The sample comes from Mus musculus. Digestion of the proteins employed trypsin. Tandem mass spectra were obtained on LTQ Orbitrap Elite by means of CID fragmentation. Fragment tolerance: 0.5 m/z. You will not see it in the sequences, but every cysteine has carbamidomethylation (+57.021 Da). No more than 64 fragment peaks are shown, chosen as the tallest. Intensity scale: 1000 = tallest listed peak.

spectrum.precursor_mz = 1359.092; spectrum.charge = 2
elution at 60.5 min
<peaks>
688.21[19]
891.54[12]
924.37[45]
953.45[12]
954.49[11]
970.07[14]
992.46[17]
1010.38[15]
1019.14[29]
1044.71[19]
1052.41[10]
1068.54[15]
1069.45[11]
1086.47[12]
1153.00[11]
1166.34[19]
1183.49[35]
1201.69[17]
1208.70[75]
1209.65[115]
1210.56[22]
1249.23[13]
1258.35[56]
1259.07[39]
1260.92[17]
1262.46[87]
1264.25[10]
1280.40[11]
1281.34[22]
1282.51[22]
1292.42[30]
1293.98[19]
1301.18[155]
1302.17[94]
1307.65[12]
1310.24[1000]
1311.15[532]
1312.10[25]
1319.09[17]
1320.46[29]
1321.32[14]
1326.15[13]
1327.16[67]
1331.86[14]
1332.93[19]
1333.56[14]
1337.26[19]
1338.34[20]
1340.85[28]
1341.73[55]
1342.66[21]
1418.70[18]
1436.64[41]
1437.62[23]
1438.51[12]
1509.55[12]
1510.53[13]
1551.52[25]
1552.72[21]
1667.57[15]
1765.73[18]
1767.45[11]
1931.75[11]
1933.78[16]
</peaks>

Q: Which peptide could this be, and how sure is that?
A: {"SDISERPS(ph)VDDVESETGSTGALETR": "90%", "SDIS(ph)ERPSVDDVESETGSTGALETR": "5%"}
Too few site-determining ions to place the modification firmly.

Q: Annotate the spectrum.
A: {"924.37": "a8", "953.45": "b9-H3PO4", "1068.54": "b10-H3PO4", "1069.45": "b10-H3PO4 isotope", "1183.49": "b11-H3PO4", "1258.35": "y23++", "1281.34": "b11", "1282.51": "b12-H3PO4", "1310.24": "precursor-H3PO4++", "1320.46": "y13-NH3", "1321.32": "y13-NH3 isotope", "1436.64": "y14", "1437.62": "y14 isotope", "1551.52": "y15", "1552.72": "y15 isotope", "1931.75": "y19-H3PO4"}

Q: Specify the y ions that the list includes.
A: y14, y15 and y23.